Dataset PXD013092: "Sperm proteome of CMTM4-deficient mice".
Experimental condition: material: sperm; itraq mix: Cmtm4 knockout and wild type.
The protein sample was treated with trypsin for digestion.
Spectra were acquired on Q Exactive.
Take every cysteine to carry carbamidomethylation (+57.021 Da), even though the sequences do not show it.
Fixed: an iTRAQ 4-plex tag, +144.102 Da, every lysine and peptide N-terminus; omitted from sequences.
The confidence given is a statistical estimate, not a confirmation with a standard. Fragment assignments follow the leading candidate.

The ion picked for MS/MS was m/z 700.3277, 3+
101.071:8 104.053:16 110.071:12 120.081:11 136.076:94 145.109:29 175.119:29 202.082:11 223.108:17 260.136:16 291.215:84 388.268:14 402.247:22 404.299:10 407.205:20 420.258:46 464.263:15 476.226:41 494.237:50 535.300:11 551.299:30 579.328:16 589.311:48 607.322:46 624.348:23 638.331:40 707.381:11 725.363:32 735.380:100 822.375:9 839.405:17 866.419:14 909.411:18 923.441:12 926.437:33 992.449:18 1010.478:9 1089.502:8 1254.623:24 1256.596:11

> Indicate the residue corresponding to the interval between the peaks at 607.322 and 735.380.
The gap is 128.058, which matches glutamine (Q), residue mass 128.059.

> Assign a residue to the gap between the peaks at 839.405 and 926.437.
The gap amounts to 87.032; the matching residue is serine (S) at residue mass 87.032.

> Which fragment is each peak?
y1 291.22, y2 420.26, y3 551.30, y4 638.33, y5 725.36, y6 839.41, y7 926.44, y8 1089.50, b1 260.14, b2 407.21, b3 494.24, b4 607.32, b5 735.38, b6 866.42, b7 923.44, b8 1010.48, y2-18 402.25, y6-17 822.38, y7-17 909.41, b3-18 476.23, b4-18 589.31, a4 579.33, a5 707.38, internal-SN 202.08, immonium Q 101.07, immonium M 104.05, immonium F 120.08, immonium Y 136.08, tag ion 145.11

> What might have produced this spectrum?
DFSLQMGSYSNSSMEK
Probability correct: 99%

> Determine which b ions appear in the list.
b1, b2, b3, b4, b5, b6, b7 and b8.

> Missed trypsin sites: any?
Count: 0.

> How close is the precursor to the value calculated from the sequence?
From the calculated m/z, 700.3270, an error of +1.0 ppm follows.

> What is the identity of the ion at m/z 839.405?
m/z 839.405 corresponds to y6, i.e. the last 6 residues (NSSMEK), charge 1+.